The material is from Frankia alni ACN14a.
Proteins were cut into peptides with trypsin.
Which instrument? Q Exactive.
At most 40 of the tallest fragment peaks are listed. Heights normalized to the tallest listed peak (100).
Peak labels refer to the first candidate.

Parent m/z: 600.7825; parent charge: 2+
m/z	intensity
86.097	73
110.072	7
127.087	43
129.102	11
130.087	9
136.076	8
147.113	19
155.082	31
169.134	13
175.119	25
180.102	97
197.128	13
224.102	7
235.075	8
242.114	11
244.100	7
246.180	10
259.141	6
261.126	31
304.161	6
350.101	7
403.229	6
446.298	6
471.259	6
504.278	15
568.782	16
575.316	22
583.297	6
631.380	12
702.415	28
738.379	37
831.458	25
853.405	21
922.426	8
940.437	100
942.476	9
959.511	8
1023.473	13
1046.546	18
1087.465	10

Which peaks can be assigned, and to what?
y8: 940.437
Imm-L/I: 86.097
y6: 738.379
b2: 261.126
y1: 175.119
y5: 575.316
y7: 853.405
p-64^2: 568.782
y4: 504.278
b2-64: 197.128
y9-64: 1023.473
y9: 1087.465
y8-18: 922.426
int. M(ox)S: 235.075
Imm-Y: 136.076
int. M(ox)SD: 350.101
y3: 403.229
y2: 304.161

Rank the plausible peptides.
- IM(ox)SDYATVER (0.99)
Probable second peptide in the scan: GPSQEAANSLVK [z=2] - y1 147.113, b2 155.082, b3 242.114, y2 246.180, y4 446.298, y6 631.380, y7 702.415, y8 831.458, y9 959.511, y10 1046.546